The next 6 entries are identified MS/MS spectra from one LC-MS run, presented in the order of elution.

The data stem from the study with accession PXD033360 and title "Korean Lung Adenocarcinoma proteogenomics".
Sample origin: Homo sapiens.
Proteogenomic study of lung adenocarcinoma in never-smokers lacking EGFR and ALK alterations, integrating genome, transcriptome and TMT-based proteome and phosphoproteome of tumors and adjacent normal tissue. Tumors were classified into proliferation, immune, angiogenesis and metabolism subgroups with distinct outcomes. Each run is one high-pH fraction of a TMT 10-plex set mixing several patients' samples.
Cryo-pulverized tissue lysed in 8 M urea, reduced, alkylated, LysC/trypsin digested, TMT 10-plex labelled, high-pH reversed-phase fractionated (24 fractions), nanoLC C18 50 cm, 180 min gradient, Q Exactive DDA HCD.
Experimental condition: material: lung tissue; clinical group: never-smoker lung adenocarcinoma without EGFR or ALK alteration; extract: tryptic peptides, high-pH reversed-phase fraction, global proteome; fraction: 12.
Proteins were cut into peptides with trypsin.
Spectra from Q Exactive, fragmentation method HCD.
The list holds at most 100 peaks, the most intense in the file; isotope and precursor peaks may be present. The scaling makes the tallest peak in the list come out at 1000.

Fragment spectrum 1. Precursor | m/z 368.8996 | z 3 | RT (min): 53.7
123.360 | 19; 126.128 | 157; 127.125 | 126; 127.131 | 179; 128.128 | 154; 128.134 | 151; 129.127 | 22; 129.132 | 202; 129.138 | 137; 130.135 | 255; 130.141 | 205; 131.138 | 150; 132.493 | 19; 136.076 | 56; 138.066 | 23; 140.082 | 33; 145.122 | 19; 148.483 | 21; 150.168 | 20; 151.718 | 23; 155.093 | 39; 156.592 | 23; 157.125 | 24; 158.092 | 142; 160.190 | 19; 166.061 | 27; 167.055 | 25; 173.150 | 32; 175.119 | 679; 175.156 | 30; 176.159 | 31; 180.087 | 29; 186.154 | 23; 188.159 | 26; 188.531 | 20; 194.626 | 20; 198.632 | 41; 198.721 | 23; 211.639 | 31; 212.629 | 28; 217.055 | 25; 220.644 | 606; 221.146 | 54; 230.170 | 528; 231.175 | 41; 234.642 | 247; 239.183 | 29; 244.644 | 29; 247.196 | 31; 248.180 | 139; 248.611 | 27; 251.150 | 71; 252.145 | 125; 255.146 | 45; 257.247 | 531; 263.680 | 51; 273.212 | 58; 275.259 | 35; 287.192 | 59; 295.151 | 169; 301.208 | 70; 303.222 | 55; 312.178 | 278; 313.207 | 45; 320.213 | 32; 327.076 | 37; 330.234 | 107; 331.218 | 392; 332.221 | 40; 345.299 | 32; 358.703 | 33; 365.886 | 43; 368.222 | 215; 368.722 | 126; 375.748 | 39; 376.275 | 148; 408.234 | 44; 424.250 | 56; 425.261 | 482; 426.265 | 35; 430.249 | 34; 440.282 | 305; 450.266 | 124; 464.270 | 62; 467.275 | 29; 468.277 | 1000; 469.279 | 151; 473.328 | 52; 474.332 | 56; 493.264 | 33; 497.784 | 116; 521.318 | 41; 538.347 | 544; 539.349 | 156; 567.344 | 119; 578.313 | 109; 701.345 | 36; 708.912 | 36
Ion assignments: 126.128 reporter; 127.125 reporter; 127.131 reporter; 128.128 reporter; 128.134 reporter; 129.127 reporter; 129.132 reporter; 129.138 reporter; 130.135 reporter; 130.141 reporter; 131.138 reporter; 156.592 y(2)++; 158.092 y(1)-NH3; 175.119 y(1); 230.170 cleaved tag; 231.175 cleaved tag 13C; 234.642 b(2)++; 251.150 internal LH; 295.151 y(2)-NH3; 303.222 a(1); 312.178 y(2); 331.218 b(1); 332.221 b(1) 13C; 408.234 y(3)-NH3; 425.261 y(3); 426.265 y(3) 13C; 440.282 a(2); 450.266 b(2)-H2O; 468.277 b(2); 469.279 b(2) 13C; 521.318 y(4)-NH3; 538.347 y(4); 539.349 y(4) 13C; 567.344 b(3)
Rank 1: (tmt)-THVLLHR [0.99]
Elemental formula: C47[13C]4H86N15[15N]O11
Share of listed intensity explained: 64%
Protein: AP-3 complex subunit beta-1 (AP3B1, O00203)
Protein positions: 870-876

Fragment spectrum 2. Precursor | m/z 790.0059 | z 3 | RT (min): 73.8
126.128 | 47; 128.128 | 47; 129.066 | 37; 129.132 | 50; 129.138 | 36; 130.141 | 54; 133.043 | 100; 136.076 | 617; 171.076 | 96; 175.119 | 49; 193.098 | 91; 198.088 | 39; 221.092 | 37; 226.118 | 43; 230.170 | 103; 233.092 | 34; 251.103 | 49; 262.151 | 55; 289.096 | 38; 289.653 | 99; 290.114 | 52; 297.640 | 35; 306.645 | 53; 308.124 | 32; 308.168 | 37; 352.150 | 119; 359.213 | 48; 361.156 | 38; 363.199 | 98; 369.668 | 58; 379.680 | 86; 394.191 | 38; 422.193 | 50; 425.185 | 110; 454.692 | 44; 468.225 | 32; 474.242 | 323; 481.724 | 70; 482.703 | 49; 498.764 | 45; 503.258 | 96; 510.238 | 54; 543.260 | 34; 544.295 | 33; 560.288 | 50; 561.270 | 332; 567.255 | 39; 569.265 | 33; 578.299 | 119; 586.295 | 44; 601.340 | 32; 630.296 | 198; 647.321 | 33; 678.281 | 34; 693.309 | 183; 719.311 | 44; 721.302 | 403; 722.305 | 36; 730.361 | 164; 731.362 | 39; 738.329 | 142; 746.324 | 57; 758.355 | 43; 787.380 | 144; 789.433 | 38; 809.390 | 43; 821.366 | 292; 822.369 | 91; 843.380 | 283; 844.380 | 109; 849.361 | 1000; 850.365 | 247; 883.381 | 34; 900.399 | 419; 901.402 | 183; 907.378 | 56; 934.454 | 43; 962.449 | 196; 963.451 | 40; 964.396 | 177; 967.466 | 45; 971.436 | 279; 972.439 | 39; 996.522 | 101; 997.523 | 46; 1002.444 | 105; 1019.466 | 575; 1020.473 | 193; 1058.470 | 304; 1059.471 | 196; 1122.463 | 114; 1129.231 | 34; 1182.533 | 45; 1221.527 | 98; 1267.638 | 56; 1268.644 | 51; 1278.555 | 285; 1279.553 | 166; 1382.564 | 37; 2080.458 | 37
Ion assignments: 126.128 reporter; 128.128 reporter; 129.132 reporter; 129.138 reporter; 130.141 reporter; 133.043 imm. C(cam); 136.076 imm. Y; 175.119 y(1); 226.118 internal AGP; 230.170 cleaved tag; 262.151 y(2); 290.114 internal GYS-H2O; 308.124 internal GYS; 359.213 b(1); 363.199 y(3); 474.242 b(2); 503.258 y(5)-CH4SO; 510.238 y(4); 543.260 b(3)-H2O; 561.270 b(3); 567.255 y(5); 693.309 a(4); 721.302 b(4); 722.305 b(4) 13C; 821.366 a(5); 822.369 a(5) 13C; 849.361 b(5); 850.365 b(5) 13C; 907.378 y(8)-CH4SO; 934.454 a(6); 962.449 b(6); 963.451 b(6) 13C; 964.396 y(9)-CH4SO; 1002.444 b(7)-NH3; 1019.466 b(7); 1020.473 b(7) 13C; 1122.463 y(11)-CH4SO; 1182.533 b(8)
Rank 1: (tmt)-EDSC(cam)QLGYSAGPC(cam)M(ox)GM(ox)TSR [0.90]
Elemental formula: C90[13C]4H151N26[15N]O36S4
Share of listed intensity explained: 53%
Protein: Protein AMBP (AMBP, P02760)
Protein positions: 228-246

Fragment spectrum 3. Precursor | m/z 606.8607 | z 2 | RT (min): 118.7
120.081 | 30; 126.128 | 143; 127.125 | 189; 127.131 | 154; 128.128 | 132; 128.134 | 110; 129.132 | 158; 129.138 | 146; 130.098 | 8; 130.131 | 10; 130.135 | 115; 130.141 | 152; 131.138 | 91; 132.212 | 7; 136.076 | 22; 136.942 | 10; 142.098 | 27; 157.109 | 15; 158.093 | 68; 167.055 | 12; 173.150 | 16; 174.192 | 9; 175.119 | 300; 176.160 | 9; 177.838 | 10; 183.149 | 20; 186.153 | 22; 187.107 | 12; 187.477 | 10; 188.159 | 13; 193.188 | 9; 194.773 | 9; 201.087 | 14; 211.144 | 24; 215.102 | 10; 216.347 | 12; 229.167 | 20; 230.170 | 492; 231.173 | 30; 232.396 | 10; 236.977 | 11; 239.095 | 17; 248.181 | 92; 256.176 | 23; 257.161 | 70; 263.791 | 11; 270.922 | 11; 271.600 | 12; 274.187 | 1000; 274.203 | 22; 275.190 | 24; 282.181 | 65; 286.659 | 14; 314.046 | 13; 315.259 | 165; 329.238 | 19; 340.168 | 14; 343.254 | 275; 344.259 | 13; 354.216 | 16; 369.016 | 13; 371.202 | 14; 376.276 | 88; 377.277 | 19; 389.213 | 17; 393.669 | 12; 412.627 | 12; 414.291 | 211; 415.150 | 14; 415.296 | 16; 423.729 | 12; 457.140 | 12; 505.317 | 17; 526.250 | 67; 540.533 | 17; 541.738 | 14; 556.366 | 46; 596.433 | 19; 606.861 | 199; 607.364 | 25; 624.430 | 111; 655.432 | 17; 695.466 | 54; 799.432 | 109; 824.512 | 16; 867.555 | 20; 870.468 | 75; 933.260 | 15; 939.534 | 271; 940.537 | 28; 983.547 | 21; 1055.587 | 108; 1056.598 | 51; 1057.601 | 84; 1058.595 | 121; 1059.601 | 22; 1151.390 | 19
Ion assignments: 126.128 reporter; 127.125 reporter; 127.131 reporter; 128.128 reporter; 128.134 reporter; 129.132 reporter; 129.138 reporter; 130.131 reporter; 130.135 reporter; 130.141 reporter; 131.138 reporter; 157.109 y(1)-H2O; 158.093 y(1)-NH3; 175.119 y(1); 183.149 internal PL-CO; 187.107 internal DV-CO; 201.087 internal AE; 211.144 internal PL; 215.102 internal DV; 230.170 cleaved tag; 231.173 cleaved tag 13C; 256.176 y(2)-H2O; 257.161 y(2)-NH3; 274.187 y(2); 275.190 y(2) 13C; 282.181 internal APL; 315.259 a(1); 343.254 b(1); 344.259 b(1) 13C; 371.202 y(3)-H2O; 389.213 y(3); 414.291 b(2); 415.296 b(2) 13C; 526.250 internal PLAED; 596.433 a(4); 606.861 parent++; 607.364 parent++ 13C; 624.430 b(4); 695.466 b(5); 799.432 y(7); 824.512 b(6); 870.468 y(8); 939.534 b(7); 940.537 b(7) 13C
Rank 1: (tmt)-LAPLAEDVR [0.99]
Elemental formula: C51[13C]4H94N13[15N]O16
Share of listed intensity explained: 81%
Protein: Apolipoprotein A-IV (APOA4, P06727)
Protein positions: 267-275

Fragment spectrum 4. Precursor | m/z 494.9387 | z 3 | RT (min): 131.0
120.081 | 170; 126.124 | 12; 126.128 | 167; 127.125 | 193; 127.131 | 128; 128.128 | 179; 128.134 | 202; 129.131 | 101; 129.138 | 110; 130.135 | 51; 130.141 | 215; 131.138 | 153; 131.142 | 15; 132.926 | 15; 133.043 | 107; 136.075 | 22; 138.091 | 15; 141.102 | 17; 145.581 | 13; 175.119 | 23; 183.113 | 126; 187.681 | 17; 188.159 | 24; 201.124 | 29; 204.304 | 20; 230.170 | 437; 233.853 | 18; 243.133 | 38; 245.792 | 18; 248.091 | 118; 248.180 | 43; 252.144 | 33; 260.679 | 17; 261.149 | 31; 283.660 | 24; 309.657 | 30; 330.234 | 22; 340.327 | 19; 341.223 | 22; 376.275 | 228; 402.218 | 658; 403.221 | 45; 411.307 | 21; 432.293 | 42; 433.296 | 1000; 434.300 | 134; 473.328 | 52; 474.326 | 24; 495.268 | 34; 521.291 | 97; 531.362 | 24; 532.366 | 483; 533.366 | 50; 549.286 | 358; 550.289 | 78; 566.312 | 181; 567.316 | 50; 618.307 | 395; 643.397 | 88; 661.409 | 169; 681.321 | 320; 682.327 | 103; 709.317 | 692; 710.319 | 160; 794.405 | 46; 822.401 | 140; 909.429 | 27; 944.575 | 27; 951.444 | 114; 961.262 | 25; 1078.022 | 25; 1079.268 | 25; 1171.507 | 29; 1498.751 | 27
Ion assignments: 120.081 imm. F; 126.124 reporter; 126.128 reporter; 127.125 reporter; 127.131 reporter; 128.128 reporter; 128.134 reporter; 129.131 reporter; 129.138 reporter; 130.135 reporter; 130.141 reporter; 131.138 reporter; 131.142 reporter; 133.043 imm. C(cam); 230.170 cleaved tag; 243.133 internal IE; 376.275 y(1); 402.218 b(2); 403.221 b(2) 13C; 433.296 y(2); 434.300 y(2) 13C; 521.291 a(3); 532.366 y(3); 533.366 y(3) 13C; 549.286 b(3); 550.289 b(3) 13C; 643.397 y(4)-H2O; 661.409 y(4); 681.321 a(4); 682.327 a(4) 13C; 709.317 b(4); 710.319 b(4) 13C; 794.405 a(5); 822.401 b(5); 951.444 b(6)
Rank 1: (tmt)-GDFC(cam)IEVGK(tmt) [0.99]
Elemental formula: C60[13C]8H109N13[15N]2O19S
Share of listed intensity explained: 81%
Protein: Nucleoside diphosphate kinase 3 (NME3, Q13232)
Protein positions: 123-131

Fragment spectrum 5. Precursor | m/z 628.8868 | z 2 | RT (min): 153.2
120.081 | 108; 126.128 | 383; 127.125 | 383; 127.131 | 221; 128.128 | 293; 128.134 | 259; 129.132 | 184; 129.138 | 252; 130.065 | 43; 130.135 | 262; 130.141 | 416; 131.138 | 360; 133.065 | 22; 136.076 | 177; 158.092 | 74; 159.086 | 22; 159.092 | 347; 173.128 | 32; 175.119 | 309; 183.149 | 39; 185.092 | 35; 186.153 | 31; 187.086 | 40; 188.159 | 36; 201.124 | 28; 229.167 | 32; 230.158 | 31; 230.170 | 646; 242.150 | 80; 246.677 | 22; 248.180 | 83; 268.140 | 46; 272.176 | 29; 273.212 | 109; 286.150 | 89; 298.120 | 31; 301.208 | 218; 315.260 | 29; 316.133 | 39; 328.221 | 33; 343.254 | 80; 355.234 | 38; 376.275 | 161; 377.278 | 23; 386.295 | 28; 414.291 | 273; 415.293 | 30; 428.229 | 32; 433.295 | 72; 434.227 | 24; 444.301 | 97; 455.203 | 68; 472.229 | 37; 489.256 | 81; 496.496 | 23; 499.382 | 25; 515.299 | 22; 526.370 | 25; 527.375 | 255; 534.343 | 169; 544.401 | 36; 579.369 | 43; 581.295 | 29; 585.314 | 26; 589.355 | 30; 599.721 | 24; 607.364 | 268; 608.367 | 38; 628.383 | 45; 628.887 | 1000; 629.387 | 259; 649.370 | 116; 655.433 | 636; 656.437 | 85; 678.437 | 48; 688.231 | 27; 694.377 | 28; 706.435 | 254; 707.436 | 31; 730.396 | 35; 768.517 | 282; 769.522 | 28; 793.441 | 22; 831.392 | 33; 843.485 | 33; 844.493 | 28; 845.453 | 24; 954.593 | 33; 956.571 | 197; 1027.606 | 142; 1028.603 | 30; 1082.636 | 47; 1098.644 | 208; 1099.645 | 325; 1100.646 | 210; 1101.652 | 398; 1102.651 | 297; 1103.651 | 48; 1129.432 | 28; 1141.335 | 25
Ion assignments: 126.128 reporter; 127.125 reporter; 127.131 reporter; 128.128 reporter; 128.134 reporter; 129.132 reporter; 129.138 reporter; 130.135 reporter; 130.141 reporter; 131.138 reporter; 158.092 y(1)-NH3; 159.092 imm. W; 175.119 y(1); 230.170 cleaved tag; 273.212 a(1); 286.150 y(2)-NH3; 301.208 b(1); 355.234 internal LLQ; 386.295 a(2); 414.291 b(2); 415.293 b(2) 13C; 428.229 internal QLW; 472.229 y(3)-NH3; 489.256 y(3); 499.382 a(3); 527.375 b(3); 585.314 y(4)-NH3; 628.887 parent++; 629.387 parent++ 13C; 655.433 b(4); 656.437 b(4) 13C; 730.396 y(5); 768.517 b(5); 769.522 b(5) 13C; 843.485 y(6); 844.493 y(6) 13C; 954.593 b(6); 956.571 y(7)
Rank 1: (tmt)-ALLQLWQR [0.99]
Elemental formula: C56[13C]4H98N15[15N]O13
Share of listed intensity explained: 64%
Protein: Nesprin-1 (SYNE1, Q8NF91)
Protein positions: 7236-7243

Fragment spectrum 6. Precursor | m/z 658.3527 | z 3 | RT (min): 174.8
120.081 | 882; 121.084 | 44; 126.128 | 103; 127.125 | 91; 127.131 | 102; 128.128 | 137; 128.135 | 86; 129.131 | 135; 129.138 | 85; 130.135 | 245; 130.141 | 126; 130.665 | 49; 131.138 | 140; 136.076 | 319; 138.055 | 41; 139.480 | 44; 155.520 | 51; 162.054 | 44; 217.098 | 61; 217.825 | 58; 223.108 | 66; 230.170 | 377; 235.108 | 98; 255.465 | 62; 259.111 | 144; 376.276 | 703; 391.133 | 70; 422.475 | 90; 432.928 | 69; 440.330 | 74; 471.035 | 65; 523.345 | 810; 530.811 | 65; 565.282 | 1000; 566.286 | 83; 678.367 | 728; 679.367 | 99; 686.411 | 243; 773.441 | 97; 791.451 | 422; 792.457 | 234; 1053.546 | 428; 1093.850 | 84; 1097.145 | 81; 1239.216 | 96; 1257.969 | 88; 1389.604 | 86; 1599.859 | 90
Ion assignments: 120.081 imm. F; 121.084 imm. F 13C; 126.128 reporter; 127.125 reporter; 127.131 reporter; 128.128 reporter; 128.135 reporter; 129.131 reporter; 129.138 reporter; 130.135 reporter; 130.141 reporter; 131.138 reporter; 136.076 imm. Y; 217.098 internal FS-H2O; 230.170 cleaved tag; 235.108 internal FS; 376.276 y(1); 523.345 y(2); 565.282 b(3); 566.286 b(3) 13C; 678.367 b(4); 679.367 b(4) 13C; 686.411 y(3); 773.441 y(4); 791.451 b(5); 792.457 b(5) 13C; 1053.546 b(7)
Rank 1: (tmt)-YGDIIFDFSYFK(tmt) [0.99]
Elemental formula: C92[13C]8H139N15[15N]2O24
Share of listed intensity explained: 84%
Protein: WASH complex subunit 5 (WASHC5, Q12768)
Protein positions: 51-62